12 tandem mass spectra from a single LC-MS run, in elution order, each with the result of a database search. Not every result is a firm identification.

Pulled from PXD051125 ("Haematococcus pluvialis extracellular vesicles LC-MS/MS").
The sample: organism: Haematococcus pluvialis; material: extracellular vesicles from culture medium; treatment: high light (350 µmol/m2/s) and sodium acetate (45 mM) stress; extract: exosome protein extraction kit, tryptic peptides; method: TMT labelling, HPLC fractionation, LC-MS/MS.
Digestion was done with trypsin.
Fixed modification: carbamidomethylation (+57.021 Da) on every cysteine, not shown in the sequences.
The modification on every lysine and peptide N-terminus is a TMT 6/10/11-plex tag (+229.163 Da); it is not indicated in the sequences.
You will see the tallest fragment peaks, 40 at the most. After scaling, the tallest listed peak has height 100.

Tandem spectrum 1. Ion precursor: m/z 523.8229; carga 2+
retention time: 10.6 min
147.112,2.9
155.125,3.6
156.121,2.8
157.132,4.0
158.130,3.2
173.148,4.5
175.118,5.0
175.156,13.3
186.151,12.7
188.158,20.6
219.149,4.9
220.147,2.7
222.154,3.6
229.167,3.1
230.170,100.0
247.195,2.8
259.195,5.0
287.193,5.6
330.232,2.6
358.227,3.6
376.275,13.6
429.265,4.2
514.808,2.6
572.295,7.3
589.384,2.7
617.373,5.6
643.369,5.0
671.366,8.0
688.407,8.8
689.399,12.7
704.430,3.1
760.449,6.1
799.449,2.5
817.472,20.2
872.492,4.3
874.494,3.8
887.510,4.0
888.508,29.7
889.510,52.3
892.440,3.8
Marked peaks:
whole tag	230.170
a(1)+	259.195
b(1)+	287.193
a(2)+	330.232
b(2)+	358.227
y(1)+	376.275
b(3)+	429.265
parent-NH3++	514.808
y(4)+	617.373
y(5)+	688.407
Sequences that fit:
* GAAGSPK with an M+1 precursor	0.45
Observed mass: 1045.631 Da (M+1 peak)

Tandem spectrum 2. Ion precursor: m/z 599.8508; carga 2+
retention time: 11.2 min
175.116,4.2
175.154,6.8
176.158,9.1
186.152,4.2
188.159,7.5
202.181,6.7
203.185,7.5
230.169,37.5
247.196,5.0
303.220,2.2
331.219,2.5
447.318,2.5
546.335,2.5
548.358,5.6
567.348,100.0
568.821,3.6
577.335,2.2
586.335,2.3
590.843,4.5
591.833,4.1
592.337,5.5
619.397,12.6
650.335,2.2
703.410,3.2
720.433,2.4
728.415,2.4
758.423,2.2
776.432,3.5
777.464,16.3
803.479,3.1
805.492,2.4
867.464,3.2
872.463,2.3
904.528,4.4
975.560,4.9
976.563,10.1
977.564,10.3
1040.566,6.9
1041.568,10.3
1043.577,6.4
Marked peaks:
whole tag	230.169
a(1)+	303.220
b(1)+	331.219
y(2)+	447.318
y(3)+	548.358
parent-CH4SO++	567.348
b(4)-CH4SO+	586.335
parent-NH3++	590.843
y(4)+	619.397
b(4)+	650.335
y(5)-NH3+	703.410
y(5)+	720.433
b(6)-CH4SO+	758.423
y(6)-CH4SO+	803.479
y(6)+	867.464
Sequences that fit:
* TM(+15.99)TATAK with an M+1 precursor	0.85
Modifications: oxidation on M2 | Cleavages seen: 5 of 6 | Observed mass: 1197.687 Da (M+1 peak) | Order not shown by the fragments: A6-K7

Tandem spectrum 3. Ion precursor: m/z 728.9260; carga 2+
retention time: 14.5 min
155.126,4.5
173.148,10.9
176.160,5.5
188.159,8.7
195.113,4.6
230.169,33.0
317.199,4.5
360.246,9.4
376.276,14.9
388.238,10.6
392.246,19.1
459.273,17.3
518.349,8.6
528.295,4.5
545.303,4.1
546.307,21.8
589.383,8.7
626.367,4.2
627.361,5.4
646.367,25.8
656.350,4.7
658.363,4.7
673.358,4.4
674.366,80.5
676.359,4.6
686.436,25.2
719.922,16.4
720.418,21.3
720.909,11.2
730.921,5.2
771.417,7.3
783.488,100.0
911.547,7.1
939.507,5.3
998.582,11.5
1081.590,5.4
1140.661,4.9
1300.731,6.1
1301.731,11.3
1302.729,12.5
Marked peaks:
internal-PP	195.113
whole tag	230.169
b(1)+	317.199
a(2)+	360.246
y(1)+	376.276
b(2)+	388.238
y(6)++	392.246
b(3)+	459.273
y(3)+	518.349
b(4)-H2O+	528.295
b(4)+	546.307
y(4)+	589.383
a(5)+	646.367
b(5)-H2O+	656.350
b(5)+	674.366
y(5)+	686.436
parent-H2O++	719.922
parent-NH3++	720.418
b(6)+	771.417
y(6)+	783.488
y(7)+	911.547
b(8)+	939.507
y(8)+	998.582
b(10)+	1081.590
y(10)+	1140.661
Sequences that fit:
* SAASQPPAAAK	0.99
Modifications: only the fixed ones | Cleavages seen: 9 of 10 | Observed mass: 1455.837 Da | Order not shown by the fragments: none

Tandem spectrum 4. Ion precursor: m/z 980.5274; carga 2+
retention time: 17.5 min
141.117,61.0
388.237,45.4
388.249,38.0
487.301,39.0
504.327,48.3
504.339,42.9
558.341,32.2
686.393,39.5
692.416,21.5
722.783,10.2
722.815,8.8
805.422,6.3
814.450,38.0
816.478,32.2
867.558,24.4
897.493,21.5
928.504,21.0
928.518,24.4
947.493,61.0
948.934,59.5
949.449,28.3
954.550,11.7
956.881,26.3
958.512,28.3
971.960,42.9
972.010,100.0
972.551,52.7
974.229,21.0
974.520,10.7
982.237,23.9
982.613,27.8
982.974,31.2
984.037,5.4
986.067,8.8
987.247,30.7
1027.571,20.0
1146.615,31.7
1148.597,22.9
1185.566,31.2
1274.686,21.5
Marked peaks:
b(2)+	388.237
b(3)+	487.301
y(2)+	504.339
b(4)+	558.341
b(6)+	686.393
y(5)+	805.422
b(7)+	814.450
b(8)+	928.504
parent-NH3++	972.010
b(9)+	1027.571
y(8)+	1146.615
Sequences that fit:
* TGVAGAQNVQGEDQK	0.99
Modifications: only the fixed ones | Cleavages seen: 9 of 14 | Observed mass: 1959.040 Da | Order not shown by the fragments: T1-G2, G5-A6, G11-D13, Q14-K15

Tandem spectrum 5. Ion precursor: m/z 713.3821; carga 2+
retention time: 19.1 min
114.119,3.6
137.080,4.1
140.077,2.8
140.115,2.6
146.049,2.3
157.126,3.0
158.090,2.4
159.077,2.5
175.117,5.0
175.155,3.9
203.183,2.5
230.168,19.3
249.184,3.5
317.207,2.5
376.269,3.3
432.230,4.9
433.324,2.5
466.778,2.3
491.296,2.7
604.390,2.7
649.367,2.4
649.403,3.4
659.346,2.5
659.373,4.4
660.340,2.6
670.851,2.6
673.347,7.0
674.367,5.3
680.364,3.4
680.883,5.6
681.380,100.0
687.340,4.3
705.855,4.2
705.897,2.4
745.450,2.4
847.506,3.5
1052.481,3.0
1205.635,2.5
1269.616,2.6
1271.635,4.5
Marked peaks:
whole tag	230.168
b(1)+	317.207
y(1)+	376.269
b(2)+	432.230
y(2)+	491.296
y(3)+	604.390
y(6)+	847.506
Sequences that fit:
* SDM(+15.99)TAAIDK	0.70
Observed mass: 1424.750 Da

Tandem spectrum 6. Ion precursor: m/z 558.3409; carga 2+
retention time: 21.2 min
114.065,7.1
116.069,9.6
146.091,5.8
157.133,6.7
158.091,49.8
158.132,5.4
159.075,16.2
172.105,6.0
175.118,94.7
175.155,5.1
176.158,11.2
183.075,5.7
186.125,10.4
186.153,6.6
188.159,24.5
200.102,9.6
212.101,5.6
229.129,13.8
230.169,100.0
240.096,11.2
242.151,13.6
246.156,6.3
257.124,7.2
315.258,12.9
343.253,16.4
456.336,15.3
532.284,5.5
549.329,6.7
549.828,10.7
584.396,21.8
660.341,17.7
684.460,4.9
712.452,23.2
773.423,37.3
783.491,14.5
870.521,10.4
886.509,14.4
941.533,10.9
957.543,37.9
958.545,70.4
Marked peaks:
y(1)-NH3+	158.091
internal-AS	159.075
y(1)+	175.118
internal-QA	200.102
y(2)-NH3+	229.129
whole tag	230.169
internal-LQ	242.151
y(2)+	246.156
internal-QQ	257.124
a(1)+	315.258
b(1)+	343.253
b(2)+	456.336
y(5)+	532.284
parent-H2O++	549.329
parent-NH3++	549.828
b(3)+	584.396
y(6)+	660.341
a(4)+	684.460
b(4)+	712.452
y(7)+	773.423
b(5)+	783.491
b(6)+	870.521
Sequences that fit:
* ILQQASAR	0.99
Modifications: only the fixed ones | Cleavages seen: 7 of 7 | Observed mass: 1114.667 Da | Order not shown by the fragments: none

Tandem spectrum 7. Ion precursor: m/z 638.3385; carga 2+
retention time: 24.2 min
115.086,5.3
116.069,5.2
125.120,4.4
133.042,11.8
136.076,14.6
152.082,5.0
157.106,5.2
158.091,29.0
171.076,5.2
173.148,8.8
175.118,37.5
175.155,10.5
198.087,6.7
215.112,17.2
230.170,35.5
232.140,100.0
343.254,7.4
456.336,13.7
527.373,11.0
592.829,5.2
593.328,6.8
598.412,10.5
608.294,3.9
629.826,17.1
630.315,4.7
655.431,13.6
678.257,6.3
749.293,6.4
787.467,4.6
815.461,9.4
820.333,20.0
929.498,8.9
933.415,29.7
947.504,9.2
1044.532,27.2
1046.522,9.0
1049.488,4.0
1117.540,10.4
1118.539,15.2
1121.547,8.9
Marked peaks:
Imm-C(cam)	133.042
y(1)-NH3+	158.091
y(1)+	175.118
y(2)-NH3+	215.112
whole tag	230.170
y(2)+	232.140
b(1)+	343.254
b(2)+	456.336
b(3)+	527.373
b(4)+	598.412
parent-NH3++	629.826
b(5)+	655.431
y(6)+	678.257
y(7)+	749.293
a(6)+	787.467
b(6)+	815.461
y(8)+	820.333
b(7)+	929.498
y(9)+	933.415
b(8)+	1044.532
Sequences that fit:
* LLAAGCNN(+0.98)GR	0.99
Modifications: deamidation on N8 | Cleavages seen: 9 of 9 | Observed mass: 1274.662 Da | Order not shown by the fragments: none

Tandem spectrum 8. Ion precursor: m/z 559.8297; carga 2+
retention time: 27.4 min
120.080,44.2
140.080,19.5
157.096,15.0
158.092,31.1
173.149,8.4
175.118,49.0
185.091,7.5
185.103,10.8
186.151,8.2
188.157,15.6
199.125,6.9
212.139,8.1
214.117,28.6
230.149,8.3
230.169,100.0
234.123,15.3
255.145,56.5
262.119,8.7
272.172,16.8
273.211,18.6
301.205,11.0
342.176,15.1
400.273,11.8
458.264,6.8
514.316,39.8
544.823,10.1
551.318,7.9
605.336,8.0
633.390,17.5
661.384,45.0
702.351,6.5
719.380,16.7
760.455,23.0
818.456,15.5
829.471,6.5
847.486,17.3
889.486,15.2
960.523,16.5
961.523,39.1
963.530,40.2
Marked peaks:
Imm-F	120.080
internal-SP-CO	157.096
y(1)-NH3+	158.092
y(1)+	175.118
internal-SP	185.091
internal-VN	214.117
whole tag	230.169
internal-NF-CO	234.123
y(2)-NH3+	255.145
internal-NF	262.119
y(2)+	272.172
a(1)+	273.211
b(1)+	301.205
y(3)-NH3+	342.176
b(2)+	400.273
y(4)+	458.264
b(3)+	514.316
parent-NH3++	551.318
y(5)+	605.336
a(4)+	633.390
b(4)+	661.384
y(6)-NH3+	702.351
y(6)+	719.380
b(5)+	760.455
y(7)+	818.456
b(6)-H2O+	829.471
b(6)+	847.486
Sequences that fit:
* AVNFVSPR	0.99
Modifications: only the fixed ones | Cleavages seen: 7 of 7 | Observed mass: 1117.645 Da | Order not shown by the fragments: none

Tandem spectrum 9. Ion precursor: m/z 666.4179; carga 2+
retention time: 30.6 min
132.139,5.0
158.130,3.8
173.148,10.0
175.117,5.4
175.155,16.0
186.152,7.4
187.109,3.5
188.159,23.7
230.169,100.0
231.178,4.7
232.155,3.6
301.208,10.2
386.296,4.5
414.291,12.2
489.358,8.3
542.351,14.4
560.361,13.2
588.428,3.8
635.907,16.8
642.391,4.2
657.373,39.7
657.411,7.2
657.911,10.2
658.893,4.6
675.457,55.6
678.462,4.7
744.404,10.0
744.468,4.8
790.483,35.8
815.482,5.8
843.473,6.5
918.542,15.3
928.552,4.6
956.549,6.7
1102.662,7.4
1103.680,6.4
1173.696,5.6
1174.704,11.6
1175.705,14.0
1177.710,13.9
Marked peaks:
internal-SV	187.109
whole tag	230.169
b(1)+	301.208
a(2)+	386.296
b(2)+	414.291
y(2)+	489.358
b(3)+	542.351
y(3)+	588.428
b(4)+	657.373
parent-H2O++	657.411
parent-NH3++	657.911
y(4)+	675.457
b(5)+	744.404
y(5)+	790.483
a(6)+	815.482
b(6)+	843.473
y(6)+	918.542
b(7)+	956.549
Sequences that fit:
* ALQN(+0.98)SVLK	0.99
Modifications: deamidation on N4 | Cleavages seen: 7 of 7 | Observed mass: 1330.821 Da | Order not shown by the fragments: none

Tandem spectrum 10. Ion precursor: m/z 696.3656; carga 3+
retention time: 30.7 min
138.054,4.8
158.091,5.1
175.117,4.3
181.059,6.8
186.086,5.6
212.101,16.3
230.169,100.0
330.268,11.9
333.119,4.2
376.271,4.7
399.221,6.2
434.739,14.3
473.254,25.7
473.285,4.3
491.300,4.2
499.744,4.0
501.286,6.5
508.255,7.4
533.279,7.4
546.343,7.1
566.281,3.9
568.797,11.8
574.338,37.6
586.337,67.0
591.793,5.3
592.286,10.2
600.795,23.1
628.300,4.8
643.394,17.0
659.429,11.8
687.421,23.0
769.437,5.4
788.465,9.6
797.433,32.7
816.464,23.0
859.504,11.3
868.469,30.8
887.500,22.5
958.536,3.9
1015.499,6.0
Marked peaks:
internal-NA-CO	158.091
internal-NA	186.086
internal-PN	212.101
whole tag	230.169
internal-NAM(+15.99)	333.119
y(1)+	376.271
b(2)+	473.254
y(2)+	473.285
y(3)+	574.338
b(3)+	586.337
y(4)+	687.421
a(5)+	769.437
b(5)+	797.433
y(5)+	816.464
b(6)+	868.469
y(6)+	887.500
y(7)+	958.536
b(7)+	1015.499
Sequences that fit:
* QDLPNAM(+15.99)NAAEITD(-18.01)K	0.50
* QDLPNAM(+15.99)NAAEIT(-18.01)DK	0.40
The peaks do not settle the modification site.
Observed mass: 2086.075 Da

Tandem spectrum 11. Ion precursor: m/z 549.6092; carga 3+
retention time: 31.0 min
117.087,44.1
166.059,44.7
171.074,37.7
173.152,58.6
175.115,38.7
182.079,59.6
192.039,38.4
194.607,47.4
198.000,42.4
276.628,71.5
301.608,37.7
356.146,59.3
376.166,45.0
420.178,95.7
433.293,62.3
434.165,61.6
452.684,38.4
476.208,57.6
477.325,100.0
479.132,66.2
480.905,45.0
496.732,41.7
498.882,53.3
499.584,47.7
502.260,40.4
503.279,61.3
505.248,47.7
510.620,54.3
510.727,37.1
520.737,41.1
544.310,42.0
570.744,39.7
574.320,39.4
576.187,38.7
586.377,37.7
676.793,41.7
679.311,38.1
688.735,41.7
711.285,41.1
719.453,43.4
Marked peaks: -
Sequences that fit:
* FAFELAPMQEHP with an M+1 precursor	0.45
* FAFELAPMQ(+0.98)EHP	0.15
* VEHGM(+15.99)RWLCGR with an M+1 precursor	0.05
Observed mass: 1645.806 Da (M+1 peak)

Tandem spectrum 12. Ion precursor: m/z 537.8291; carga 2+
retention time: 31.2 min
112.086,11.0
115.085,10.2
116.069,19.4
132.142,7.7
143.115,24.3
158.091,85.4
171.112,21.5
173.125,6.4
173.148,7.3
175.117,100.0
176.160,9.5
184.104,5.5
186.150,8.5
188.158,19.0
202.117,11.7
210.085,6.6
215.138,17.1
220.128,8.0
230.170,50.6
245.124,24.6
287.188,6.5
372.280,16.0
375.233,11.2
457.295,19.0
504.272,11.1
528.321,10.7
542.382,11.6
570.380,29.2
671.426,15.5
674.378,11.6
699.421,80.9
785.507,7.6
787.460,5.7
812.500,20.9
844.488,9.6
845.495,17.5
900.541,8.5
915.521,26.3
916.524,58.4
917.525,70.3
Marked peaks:
Imm-R-NH3	112.086
internal-IG-CO	143.115
y(1)-NH3+	158.091
internal-IG	171.112
y(1)+	175.117
whole tag	230.170
y(2)-NH3+	245.124
b(1)+	287.188
a(2)+	372.280
y(3)+	375.233
b(3)+	457.295
y(4)+	504.272
parent-H2O++	528.321
a(4)+	542.382
b(4)+	570.380
a(5)+	671.426
y(6)+	674.378
b(5)+	699.421
y(7)+	787.460
b(6)+	812.500
Sequences that fit:
* GIGLEISR with an M+1 precursor	0.99
Modifications: only the fixed ones | Cleavages seen: 7 of 7 | Observed mass: 1073.644 Da (M+1 peak) | Order not shown by the fragments: none